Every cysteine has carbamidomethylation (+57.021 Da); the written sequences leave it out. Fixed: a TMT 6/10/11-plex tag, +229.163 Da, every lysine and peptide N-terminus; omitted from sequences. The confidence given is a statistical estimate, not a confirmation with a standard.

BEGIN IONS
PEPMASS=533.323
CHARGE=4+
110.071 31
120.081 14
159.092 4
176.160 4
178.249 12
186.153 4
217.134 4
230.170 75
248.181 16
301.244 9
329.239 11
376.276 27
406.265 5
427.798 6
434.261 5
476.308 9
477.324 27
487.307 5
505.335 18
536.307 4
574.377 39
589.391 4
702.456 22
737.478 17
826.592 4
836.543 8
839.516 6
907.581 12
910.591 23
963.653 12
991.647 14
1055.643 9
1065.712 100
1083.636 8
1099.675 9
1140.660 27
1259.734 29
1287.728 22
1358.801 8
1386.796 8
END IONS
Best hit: KDHPFGFVAVPTK (confident, 99%)
PTMs: only the fixed ones; Molecular formula: C93[13C]12H163N20[15N]3O23; Monoisotopic mass: 2129.2606 Da; Matched intensity: 52%; Source protein: SUMO-conjugating enzyme UBC9 (UBE2I, P63279); Species: Homo sapiens; Precursor neutral mass: 2129.263 Da; Residues whose order the peaks leave open: K1-D2, P4-F5, A9-V10
Peaks accounted for: {"376.276": "y1", "477.324": "y2", "574.377": "y3", "702.456": "b2", "839.516": "b3", "1083.636": "b5", "1140.660": "b6", "1287.728": "b7", "1386.796": "b8", "1055.643": "a5", "1259.734": "a7", "1358.801": "a8", "110.071": "immonium H", "120.081": "immonium F", "230.170": "tag ion"}

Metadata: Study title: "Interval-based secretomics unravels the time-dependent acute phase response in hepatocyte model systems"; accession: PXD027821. Taxon: Homo sapiens. Proteolytic enzyme: trypsin. The instrument in this experiment was Q Exactive.